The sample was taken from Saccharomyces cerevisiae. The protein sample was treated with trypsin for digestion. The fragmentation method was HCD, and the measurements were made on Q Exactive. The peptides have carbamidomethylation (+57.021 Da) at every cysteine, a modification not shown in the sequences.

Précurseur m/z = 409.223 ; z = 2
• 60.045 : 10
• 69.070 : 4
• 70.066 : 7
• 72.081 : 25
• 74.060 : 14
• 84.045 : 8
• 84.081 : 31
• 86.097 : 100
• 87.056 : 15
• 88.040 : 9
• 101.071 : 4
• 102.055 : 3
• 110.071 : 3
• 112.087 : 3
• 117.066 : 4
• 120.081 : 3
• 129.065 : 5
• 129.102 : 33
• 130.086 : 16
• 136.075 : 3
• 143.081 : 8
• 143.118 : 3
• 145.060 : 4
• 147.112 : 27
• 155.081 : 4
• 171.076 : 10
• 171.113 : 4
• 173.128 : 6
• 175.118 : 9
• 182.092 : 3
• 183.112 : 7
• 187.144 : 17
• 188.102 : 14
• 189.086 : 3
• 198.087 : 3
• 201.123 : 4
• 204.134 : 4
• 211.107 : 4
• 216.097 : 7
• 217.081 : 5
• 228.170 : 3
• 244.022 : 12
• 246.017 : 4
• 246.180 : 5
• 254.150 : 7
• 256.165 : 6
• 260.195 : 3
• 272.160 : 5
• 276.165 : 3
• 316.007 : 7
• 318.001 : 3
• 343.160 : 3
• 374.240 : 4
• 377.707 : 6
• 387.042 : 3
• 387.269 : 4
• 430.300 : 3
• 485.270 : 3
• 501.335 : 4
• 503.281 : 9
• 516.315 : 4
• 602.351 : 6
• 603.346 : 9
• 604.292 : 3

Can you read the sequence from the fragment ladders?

From precursor m/z 409.223 and charge 2+, the neutral mass comes to 816.431 Da.

Beginning at water plus a proton (19.018), read the y ions from the C-terminus:
y1 147.112: +128.094 = K
y2 260.195: +113.083 = L/I
y3 374.240: +114.045 = N
y4 503.281: +129.041 = E
y5 602.351: +99.070 = V
How far from the last y ion to MH+? 215.09 = a gap that fits N + T, or Q + S (order open)

That gives [215.09]VENLK; these steps do not settle the rest. Read L as L or I.

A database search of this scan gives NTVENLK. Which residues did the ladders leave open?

The gap of 215.09 is NT, calculated 215.091.
Peptide mass: 816.434 Da (calculated).

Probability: 99%
Fragment annotation:
72.081 imm. V
74.060 imm. T
84.045 imm. E-H2O
84.081 imm. K-NH3
86.097 imm. L/I
87.056 a1
102.055 imm. E
129.102 y1-H2O
130.086 y1-NH3
147.112 y1
173.128 int(TV-CO)
183.112 int(TV-H2O)
188.102 a2
198.087 b2-H2O
201.123 int(TV)
216.097 b2
260.195 y2
343.160 int(VEN)
374.240 y3
485.270 y4-H2O
503.281 y4
602.351 y5